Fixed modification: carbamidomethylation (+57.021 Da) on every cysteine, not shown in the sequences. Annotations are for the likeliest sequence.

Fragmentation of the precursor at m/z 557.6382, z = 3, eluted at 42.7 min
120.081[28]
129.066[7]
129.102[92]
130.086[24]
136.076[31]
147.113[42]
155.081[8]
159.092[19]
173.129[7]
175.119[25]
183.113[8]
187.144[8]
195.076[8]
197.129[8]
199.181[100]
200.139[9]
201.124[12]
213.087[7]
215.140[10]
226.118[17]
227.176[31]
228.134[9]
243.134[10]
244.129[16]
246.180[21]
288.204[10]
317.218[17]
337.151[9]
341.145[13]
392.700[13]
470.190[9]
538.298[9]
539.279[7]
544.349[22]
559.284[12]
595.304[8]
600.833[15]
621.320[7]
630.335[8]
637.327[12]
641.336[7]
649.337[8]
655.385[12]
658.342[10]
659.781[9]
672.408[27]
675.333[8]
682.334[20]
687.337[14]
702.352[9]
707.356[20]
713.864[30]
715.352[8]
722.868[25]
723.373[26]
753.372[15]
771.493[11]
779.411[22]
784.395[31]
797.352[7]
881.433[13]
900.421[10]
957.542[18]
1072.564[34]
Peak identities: y1-H2O = 129.102 | y1-NH3 = 130.086 | y1 = 147.113 | a2 = 199.181 | b2 = 227.176 | y2 = 246.180 | y3 = 317.218 | y5 = 544.349 | y11^2 = 600.833 | b11^2 = 621.320 | y12-H2O^2 = 649.337 | y6-NH3 = 655.385 | y12^2 = 658.342 | y6 = 672.408 | y13-H2O^2 = 713.864 | y13^2 = 722.868 | y13^2 isotope = 723.373 | y14^2 = 779.411 | y9 = 957.542
Suggested sequence: LLEDRSGEVQNLAVK (strong)
Precursor mass error: -4.3 ppm
Matched intensity: 49%
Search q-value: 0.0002
From protein: Cullin-associated NEDD8-dissociated protein 2 (Cand2, Q6ZQ73)
Position in protein: 56-70
Protein's organism: Mus musculus
Order not fixed by the main ion series: R5-S6, G7-V9

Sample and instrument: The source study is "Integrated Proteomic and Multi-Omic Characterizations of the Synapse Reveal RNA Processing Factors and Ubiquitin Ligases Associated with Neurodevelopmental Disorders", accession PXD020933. The study's record names Homo sapiens and Mus musculus. Proteins were proteolysed with trypsin. Instrument: Q Exactive, HCD.